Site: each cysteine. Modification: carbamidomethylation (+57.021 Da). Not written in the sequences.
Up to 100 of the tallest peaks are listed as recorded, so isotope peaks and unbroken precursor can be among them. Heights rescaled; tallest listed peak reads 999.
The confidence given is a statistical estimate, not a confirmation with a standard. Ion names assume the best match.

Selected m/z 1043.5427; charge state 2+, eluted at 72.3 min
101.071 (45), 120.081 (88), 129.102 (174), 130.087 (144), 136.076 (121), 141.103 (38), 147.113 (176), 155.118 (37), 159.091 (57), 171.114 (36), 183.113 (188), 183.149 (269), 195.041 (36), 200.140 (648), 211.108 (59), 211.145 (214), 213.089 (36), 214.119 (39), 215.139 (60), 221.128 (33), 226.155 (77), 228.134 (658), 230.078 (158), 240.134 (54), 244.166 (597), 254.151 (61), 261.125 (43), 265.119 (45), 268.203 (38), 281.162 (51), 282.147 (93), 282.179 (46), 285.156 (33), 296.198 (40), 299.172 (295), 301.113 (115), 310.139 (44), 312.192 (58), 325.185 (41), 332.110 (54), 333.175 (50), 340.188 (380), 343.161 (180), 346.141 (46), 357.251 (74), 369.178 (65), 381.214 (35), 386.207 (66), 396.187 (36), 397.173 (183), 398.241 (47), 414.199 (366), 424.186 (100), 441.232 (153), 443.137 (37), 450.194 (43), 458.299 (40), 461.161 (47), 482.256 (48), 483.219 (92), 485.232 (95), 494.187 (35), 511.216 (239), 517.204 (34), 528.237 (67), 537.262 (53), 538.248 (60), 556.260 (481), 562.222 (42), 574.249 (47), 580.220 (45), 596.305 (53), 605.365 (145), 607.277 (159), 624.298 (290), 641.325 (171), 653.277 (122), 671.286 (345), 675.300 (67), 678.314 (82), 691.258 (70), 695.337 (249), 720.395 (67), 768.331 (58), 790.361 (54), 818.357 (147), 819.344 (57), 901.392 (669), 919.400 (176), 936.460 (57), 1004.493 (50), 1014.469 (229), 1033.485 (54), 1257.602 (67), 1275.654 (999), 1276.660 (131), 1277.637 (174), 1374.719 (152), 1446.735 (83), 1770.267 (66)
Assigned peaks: 147.113 is y(1) | 244.166 is y(2) | 357.251 is y(3) | 458.299 is y(4) | 605.365 is y(5) | 720.395 is y(6) | 936.460 is y(8) | 1275.654 is y(11) | 1374.719 is y(12) | 228.134 is b(2) | 299.172 is b(3) | 414.199 is b(4) | 528.237 is b(5) | 641.325 is b(6) | 129.102 is y(1)-18 | 130.087 is y(1)-17 | 226.155 is y(2)-18 | 211.108 is b(2)-17 | 281.162 is b(3)-18 | 282.147 is b(3)-17 | 396.187 is b(4)-18 | 397.173 is b(4)-17 | 511.216 is b(5)-17 | 624.298 is b(6)-17 | 695.337 is b(7)-17 | 200.140 is a(2) | 171.114 is internal AV | 183.149 is internal PL-28 | 211.145 is internal PL | 215.139 is internal TL | 230.078 is internal DN | 301.113 is internal ADN | 312.192 is internal TLP | 332.110 is internal TDD | 340.188 is internal PLE | 343.161 is internal DNL | 398.241 is internal NLAV | 441.232 is internal PLET | 556.260 is internal PLETD | 671.286 is internal PLETDD | 120.081 is imm. F | 1276.660 is y(11) isotope
Sequences that fit:
- NLADNLAVPLETDDFTLPK | firm, 99%
Mods: none | Elemental formula: C93H148N22O32 | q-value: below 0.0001 | Precursor neutral mass: 2085.071 Da | Residues the ladder does not order: N1-L2, P9-E11, T12-D13

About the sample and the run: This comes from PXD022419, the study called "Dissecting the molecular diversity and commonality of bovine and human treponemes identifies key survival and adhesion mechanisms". Sample conditions: material: cell pellet. The protease here was trypsin. Instrument = Q Exactive.